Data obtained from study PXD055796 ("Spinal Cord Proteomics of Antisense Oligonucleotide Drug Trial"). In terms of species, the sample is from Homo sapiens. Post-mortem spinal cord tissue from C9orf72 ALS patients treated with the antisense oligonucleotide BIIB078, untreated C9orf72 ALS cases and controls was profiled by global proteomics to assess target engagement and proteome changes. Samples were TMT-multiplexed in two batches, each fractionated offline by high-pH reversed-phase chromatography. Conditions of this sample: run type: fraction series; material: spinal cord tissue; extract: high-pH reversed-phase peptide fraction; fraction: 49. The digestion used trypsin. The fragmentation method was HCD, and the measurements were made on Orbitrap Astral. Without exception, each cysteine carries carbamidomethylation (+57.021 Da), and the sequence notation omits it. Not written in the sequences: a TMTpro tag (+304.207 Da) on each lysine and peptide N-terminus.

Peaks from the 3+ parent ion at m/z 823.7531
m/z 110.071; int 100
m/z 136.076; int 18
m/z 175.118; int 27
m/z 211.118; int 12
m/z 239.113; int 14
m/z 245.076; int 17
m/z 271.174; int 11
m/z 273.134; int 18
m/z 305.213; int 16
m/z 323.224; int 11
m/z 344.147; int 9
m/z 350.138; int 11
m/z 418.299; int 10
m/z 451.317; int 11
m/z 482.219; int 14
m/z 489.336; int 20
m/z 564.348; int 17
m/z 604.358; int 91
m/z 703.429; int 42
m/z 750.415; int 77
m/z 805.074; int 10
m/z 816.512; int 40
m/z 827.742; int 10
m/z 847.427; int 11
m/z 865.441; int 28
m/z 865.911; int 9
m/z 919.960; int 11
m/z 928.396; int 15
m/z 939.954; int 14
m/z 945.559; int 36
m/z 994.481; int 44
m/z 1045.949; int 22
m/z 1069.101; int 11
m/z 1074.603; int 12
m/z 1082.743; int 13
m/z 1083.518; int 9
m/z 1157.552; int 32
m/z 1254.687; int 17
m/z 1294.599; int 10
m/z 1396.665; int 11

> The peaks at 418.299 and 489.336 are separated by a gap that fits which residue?
Spacing 71.037 -> alanine (A), residue mass 71.037.

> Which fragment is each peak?
imm(H) = 110.07, imm(Y) = 136.08, y1+ = 175.12, int. TH-CO = 211.12, int. TH = 239.11, int. EN(deam) = 245.08, y2-NH3+ = 271.17, whole tag = 305.21, b1+ = 418.30, b2+ = 489.34, y4+ = 564.35, b3+ = 604.36, b4+ = 703.43, y6+ = 750.42, b5+ = 816.51, y7-H2O+ = 847.43, y7+ = 865.44, b6+ = 945.56, y8+ = 994.48, b7+ = 1074.60, y9+ = 1157.55, y10+ = 1294.60

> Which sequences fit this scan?
LADVLEETHYEN(deam)GEYIIR, firm

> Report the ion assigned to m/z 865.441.
The ion observed at m/z 865.441 is y7+. It represents the last 7 residues (NGEYIIR), charge 1+.